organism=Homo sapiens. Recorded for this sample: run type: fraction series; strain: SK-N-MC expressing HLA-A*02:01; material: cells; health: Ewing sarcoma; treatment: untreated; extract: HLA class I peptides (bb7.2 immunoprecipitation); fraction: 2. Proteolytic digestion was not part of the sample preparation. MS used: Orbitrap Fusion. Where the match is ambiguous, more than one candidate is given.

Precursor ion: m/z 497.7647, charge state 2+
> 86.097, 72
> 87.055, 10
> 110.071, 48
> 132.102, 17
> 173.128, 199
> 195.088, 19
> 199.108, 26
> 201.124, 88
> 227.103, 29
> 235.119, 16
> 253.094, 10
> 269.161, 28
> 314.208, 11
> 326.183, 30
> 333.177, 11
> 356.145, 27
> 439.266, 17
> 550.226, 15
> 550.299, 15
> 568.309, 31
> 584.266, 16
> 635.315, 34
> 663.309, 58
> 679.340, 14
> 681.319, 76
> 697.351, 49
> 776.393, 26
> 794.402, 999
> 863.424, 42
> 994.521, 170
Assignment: SLPEEIGHL
Posterior probability: 99%
Formula: C44H71N11O15 | Calculated monoisotopic mass: 993.5131 Da | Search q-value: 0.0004 | Protein match: DISP complex protein LRCH3 (LRCH3, Q96II8) | Residues: 164-172
Peak labels:
132.10,y1
269.16,y2
326.18,y3
439.27,y4
568.31,y5
697.35,y6
794.40,y7
201.12,b2
863.42,b8
550.30,y5-H2O
679.34,y6-H2O
776.39,y7-H2O
173.13,a2
994.52,precursor
195.09,internal GH
199.11,internal PE-CO
227.10,internal PE
356.15,internal PEE
663.31,internal PEEIGH
86.10,immonium L/I
110.07,immonium H